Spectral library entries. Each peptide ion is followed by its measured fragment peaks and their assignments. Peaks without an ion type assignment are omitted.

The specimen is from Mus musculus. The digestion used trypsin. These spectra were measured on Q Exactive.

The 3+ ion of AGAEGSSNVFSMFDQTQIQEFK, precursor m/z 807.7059
120.08,999 [Imm-F]
104.05,202 [Imm-M]
294.18,199 [y2]
129.07,166 [b2]
147.11,157 [y1]
551.28,133 [y4]
664.37,130 [y5]
101.07,127 [a2]
129.10,122 [y1-H2O]
258.11,119 [int. QE]
405.21,117 [y3-H2O]
130.09,111 [y1-NH3]
893.47,110 [y7]
534.25,104 [y4-NH3]
230.11,104 [int. QT]
200.10,103 [b3]
773.34,90 [b9]
1136.56,81 [y9]
423.22,74 [y3]
244.09,73 [int. DQ]
263.10,68 [int. FD]
792.42,68 [y6]
533.27,66 [y4-H2O]
191.08,61 [int. SM-CO]
301.15,60 [a4]
1004.51,56 [y8-NH3]
235.11,55 [int. FS]
201.09,54 [int. AE]
219.08,52 [int. SM]
251.12,52 [int. MF-CO]
445.20,50 [a6]
775.40,50 [y6-NH3]
242.15,48 [int. QI]
212.10,47 [int. QT-H2O]
327.13,46 [int. DQT-H2O]
202.08,45 [int. SN]
217.10,44 [int. FS-H2O]
371.19,43 [int. IQE]
1283.63,43 [y10]
329.15,41 [b4]
102.06,40 [Imm-E]
674.27,39 [b8]
455.19,39 [b6-H2O]
391.16,38 [int. FDQ]
240.10,37 [int. QE-H2O]
1021.53,36 [y8]
656.26,34 [b8-H2O]
473.20,33 [b6]
756.32,32 [b9-NH3]
657.24,31 [b8-NH3]
394.14,31 [int. MFD]
990.43,31 [b11-H2O isotope]
405.18,30 [int. QEF]
755.33,30 [b9-H2O]
989.43,30 [b11-H2O]
353.18,30 [int. IQE-H2O]
345.14,29 [int. DQT]
1119.54,29 [y9-NH3]
348.14,27 [int. FSM-H2O]
387.17,21 [int. QEF-H2O]
366.15,21 [int. FSM]
1007.44,21 [b11]
186.12,21 [int. NV-CO]
276.17,21 [y2-H2O]
207.11,20 [int. FS-CO]
214.12,19 [int. NV]
386.17,19 [b5]
315.13,19 [int. GAEG]
920.41,19 [b10]
774.41,18 [y6-H2O]
214.15,18 [int. QI-CO]
492.21,18 [int. FDQT]
173.09,17 [int. AE-CO]
343.20,17 [int. TQI]
279.12,17 [int. MF]
481.17,17 [int. SMFD]
Confidence: very high